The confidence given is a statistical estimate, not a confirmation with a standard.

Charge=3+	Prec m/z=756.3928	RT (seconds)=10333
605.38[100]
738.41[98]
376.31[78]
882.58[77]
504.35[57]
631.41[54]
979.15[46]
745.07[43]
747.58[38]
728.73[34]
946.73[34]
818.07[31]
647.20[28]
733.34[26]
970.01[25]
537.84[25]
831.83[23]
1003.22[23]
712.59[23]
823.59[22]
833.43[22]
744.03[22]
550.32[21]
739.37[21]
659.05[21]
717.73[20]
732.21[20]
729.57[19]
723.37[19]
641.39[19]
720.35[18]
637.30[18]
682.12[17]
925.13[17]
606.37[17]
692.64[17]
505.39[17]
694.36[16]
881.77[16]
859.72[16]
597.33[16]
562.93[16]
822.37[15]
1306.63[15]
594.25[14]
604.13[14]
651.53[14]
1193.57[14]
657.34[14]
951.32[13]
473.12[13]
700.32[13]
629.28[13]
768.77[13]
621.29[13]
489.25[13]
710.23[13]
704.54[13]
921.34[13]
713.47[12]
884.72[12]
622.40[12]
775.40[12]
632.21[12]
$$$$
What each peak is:
- y1, 376.31
- y2, 504.35
- y3, 605.38
- y5, 833.43
- y7^2, 537.84
- y8^2, 594.25
- y9^2, 659.05
- y15^2, 979.15
- b7, 822.37
- b8, 951.32
- b10, 1193.57
- b10^2, 597.33
- b11, 1306.63
- b13^2, 775.40
- b14^2, 831.83
- b15^2, 882.58
- b16^2, 946.73
- b6-18, 733.34
- y10^2 or a6, 723.37
- y2 M+1, 505.39
- y3 M+1, 606.37
Peptide candidates:
1. FYPEDVAEELIQDITQK[+229.1629] (almost certain)
Modified residues: a TMT 6/10/11-plex tag on K17 | Chemical formula: C100[13C]4H160N21[15N]O34 | Monoisotopic mass: 2266.1572 Da | Explained intensity: 42% | Cleavages seen: 11 of 16 | Protein's organism: Homo sapiens | Neutral mass: 2266.157 Da | Order not shown by the fragments: F1-Y2, P3-A7

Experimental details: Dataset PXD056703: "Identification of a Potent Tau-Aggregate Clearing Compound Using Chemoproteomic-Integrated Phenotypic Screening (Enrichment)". The sample was sourced from Homo sapiens. The digestion used trypsin. Precursors were fragmented using CID; instrument: Orbitrap Fusion Lumos. Fragment tolerance: 0.5 m/z.